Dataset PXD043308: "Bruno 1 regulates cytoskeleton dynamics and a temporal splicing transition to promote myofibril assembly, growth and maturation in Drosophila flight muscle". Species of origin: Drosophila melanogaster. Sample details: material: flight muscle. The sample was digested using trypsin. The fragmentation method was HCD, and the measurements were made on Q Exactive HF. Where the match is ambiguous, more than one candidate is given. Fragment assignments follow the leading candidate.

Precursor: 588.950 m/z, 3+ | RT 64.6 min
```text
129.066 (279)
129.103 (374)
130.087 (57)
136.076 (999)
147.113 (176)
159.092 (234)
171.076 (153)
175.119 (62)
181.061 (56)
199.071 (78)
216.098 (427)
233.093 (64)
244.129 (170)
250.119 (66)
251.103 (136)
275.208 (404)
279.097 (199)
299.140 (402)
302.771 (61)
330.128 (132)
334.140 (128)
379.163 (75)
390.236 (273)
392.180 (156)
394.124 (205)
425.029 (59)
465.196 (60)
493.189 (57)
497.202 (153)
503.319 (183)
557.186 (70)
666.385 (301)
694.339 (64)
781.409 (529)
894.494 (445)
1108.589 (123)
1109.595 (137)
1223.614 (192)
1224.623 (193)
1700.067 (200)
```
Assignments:
mz,ion
129.103,y1-H2O
130.087,y1-NH3
136.076,Imm-Y
147.113,y1
199.071,b2-NH3
216.098,b2
244.129,internal-DK
251.103,internal-YD-CO
275.208,y2
279.097,internal-YD
330.128,internal-DDV
379.163,b3
390.236,y3
392.180,internal-IDY
394.124,internal-YDD
493.189,internal-YDDV
503.319,y4
557.186,internal-YYDD
666.385,y5
781.409,y6
894.494,y7
1108.589,y9
1109.595,y9 isotope
1223.614,y10
1224.623,y10 isotope
Candidate sequences:
#1 TNYYDDVIDYIDKK, confident, 99%
Modifications: none | Bond coverage: 11 of 13 | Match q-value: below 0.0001 | Species: Drosophila melanogaster